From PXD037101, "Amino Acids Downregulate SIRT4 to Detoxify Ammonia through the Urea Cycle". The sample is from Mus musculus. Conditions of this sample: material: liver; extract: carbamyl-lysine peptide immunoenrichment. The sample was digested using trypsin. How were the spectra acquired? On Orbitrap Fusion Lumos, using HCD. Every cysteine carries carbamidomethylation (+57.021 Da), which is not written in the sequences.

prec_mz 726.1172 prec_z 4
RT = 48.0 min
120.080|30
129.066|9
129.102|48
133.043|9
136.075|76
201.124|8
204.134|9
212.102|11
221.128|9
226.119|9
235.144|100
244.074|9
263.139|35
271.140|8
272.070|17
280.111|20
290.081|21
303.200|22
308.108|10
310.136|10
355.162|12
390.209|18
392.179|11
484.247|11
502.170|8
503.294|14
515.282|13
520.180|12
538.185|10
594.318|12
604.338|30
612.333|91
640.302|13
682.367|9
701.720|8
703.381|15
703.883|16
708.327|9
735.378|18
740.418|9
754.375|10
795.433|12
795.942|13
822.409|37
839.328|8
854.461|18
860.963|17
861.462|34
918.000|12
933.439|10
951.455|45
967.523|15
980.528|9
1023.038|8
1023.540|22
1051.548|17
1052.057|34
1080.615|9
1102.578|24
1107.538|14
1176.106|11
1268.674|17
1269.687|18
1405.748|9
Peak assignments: y2+ +GK = 204.134 | y3+ +V = 303.200 | y5+ +PD = 515.282 | y6+ +P = 612.333 | y7+ +K = 740.418 | y8+ +N = 854.461 | y10+ +LI = 1080.615 | y12+ +GM = 1268.674 | y13+ +H = 1405.748 | y13++ = 703.381 | y15++ +AL = 795.433 | y16++ +M = 860.963 | y19++ +PNI = 1023.038 | y19+++ = 682.367 | y20++ +G = 1051.548 | b2+ +YV = 263.139 | b3+ +E = 392.179 | y1-H2O+ = 129.102 | y6-H2O+ = 594.318 | b7-H2O+ = 839.328 | a2+ = 235.144 | int PN = 212.102 | int EC-H2O = 272.070 | int EC = 290.081 | int PPD = 310.136 | F immonium = 120.080 | C(cam) immonium = 133.043 | Y immonium = 136.075 | y13++ iso1 = 703.883 | y16++ iso1 = 861.462 | y20++ iso1 = 1052.057 | y12+ iso1 = 1269.687
Best candidate: YVECFTGPNIMALHGMLINKPPDVGK, probability 99%
Modifications: only the fixed ones
Calculated mass: 2900.4387 Da
Precursor error: +0.3 ppm
Explained intensity: 62%
From protein: Phytanoyl-CoA dioxygenase, peroxisomal (Phyh, O35386)
Location: 142-167
Protein's organism: Mus musculus
Order taken from the database: Y1-V2, C4-T6, P8-I10, A12-L13, G15-M16, P22-D23, G25-K26